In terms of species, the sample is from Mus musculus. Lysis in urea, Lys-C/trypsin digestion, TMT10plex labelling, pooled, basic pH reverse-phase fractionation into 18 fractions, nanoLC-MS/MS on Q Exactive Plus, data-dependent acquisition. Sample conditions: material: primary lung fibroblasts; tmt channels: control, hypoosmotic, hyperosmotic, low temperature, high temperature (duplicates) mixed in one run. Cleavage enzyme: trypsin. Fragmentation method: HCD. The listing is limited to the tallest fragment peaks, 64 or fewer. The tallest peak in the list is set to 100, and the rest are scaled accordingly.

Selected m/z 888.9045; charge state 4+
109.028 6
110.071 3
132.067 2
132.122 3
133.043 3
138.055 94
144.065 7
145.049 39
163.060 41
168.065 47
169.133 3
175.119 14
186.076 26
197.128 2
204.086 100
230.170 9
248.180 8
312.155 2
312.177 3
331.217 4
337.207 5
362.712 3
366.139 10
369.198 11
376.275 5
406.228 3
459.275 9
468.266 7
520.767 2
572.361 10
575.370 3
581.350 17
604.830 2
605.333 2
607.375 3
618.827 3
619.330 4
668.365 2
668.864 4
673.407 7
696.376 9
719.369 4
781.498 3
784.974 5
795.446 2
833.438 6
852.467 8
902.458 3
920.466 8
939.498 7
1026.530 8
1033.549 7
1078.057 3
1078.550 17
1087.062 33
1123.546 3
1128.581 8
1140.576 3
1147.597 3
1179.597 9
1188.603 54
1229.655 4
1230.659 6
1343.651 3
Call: (+229.16)-TQLTC(+57.02)SLN(+1378.48)SSGVDIVGHR selected as M+1
How sure: fairly high
Chemical formula: C139[13C]4H240N29[15N]O71S
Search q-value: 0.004
Protein's organism: Mus musculus
Neutral mass: 3551.589 Da (M+1 peak)
Residues the ladder does not order: none
Matched peaks:
| m/z | ion |
|---|---|
| 110.071 | H immonium |
| 133.043 | C(cam) immonium |
| 138.055 | ox HexNAc fragment |
| 144.065 | ox HexNAc fragment |
| 168.065 | ox HexNAc-2H2O |
| 175.119 | y1 |
| 186.076 | ox HexNAc-H2O |
| 204.086 | ox HexNAc |
| 230.170 | whole tag |
| 312.177 | y2 |
| 331.217 | b1 |
| 366.139 | ox HexHexNAc |
| 369.198 | y3 |
| 459.275 | b2 |
| 468.266 | y4 |
| 572.361 | b3 |
| 581.350 | y5 |
| 673.407 | b4 |
| 696.376 | y6 |
| 795.446 | y7 |
| 833.438 | b5 |
| 852.467 | y8 |
| 902.458 | b6-18 |
| 920.466 | b6 |
| 939.498 | y9 |
| 1026.530 | y10 |
| 1033.549 | b7 |
| 1087.062 | Y0(2+) |
| 1123.546 | y11-17 |
| 1140.576 | y11 |
| 1147.597 | b8 |
| 1188.603 | Y1(2+) |